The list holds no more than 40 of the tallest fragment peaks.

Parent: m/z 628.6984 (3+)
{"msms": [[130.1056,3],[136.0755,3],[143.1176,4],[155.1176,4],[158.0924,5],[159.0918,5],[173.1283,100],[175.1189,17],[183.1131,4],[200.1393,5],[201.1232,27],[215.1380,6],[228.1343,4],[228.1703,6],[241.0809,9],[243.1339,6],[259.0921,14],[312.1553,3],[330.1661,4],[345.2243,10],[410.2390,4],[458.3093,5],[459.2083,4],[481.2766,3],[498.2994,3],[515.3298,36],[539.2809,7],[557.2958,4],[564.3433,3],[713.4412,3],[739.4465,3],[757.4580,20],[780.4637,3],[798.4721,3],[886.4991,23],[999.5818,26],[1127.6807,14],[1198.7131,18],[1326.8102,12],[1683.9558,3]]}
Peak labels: 175.1189: y1 +R, 345.2243: y3 +GL, 458.3093: y4 +L, 515.3298: y5 +G, 757.4580: y7 +EL, 886.4991: y8 +E, 999.5818: y9 +L, 1127.6807: y10 +K, 564.3433: y10++, 1198.7131: y11 +A, 1326.8102: y12 +K, 713.4412: y13++ +V, 1683.9558: y15 +EE, 201.1232: b2 +SL, 330.1661: b3 +E, 459.2083: b4 +E, 158.0924: y1-NH3, 498.2994: y5-NH3, 739.4465: y7-H2O, 183.1131: b2-H2O, 312.1553: b3-H2O, 173.1283: a2, 200.1393: internal KA, 215.1380: internal LE-CO, 228.1343: internal GLG, 228.1703: internal VK, 241.0809: internal EE-H2O, 243.1339: internal LE, 259.0921: internal EE
First choice: SLEEVKAKLEELGLGLR
Confidence: 99%
Formula: C83H146N22O27 | Theoretical neutral mass: 1883.0728 Da | Mass error: +0.3 ppm | Share of listed intensity explained: 91% | Cleavages seen: 13 of 16 | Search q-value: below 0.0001 | Source protein: DNA-directed RNA polymerase subunit alpha (rpoA, A0A0B6AEF3) | Neutral mass: 1883.073 Da | Stretches of unproven order: S1-L2, E11-L12, G15-L16

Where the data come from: The sample analysed here came from Priestia megaterium NBRC 15308 = ATCC 14581. Conditions of this sample: strain: NBRC 15308 (ATCC 14581). Proteolytic enzyme: trypsin. Acquisition was done on Q Exactive.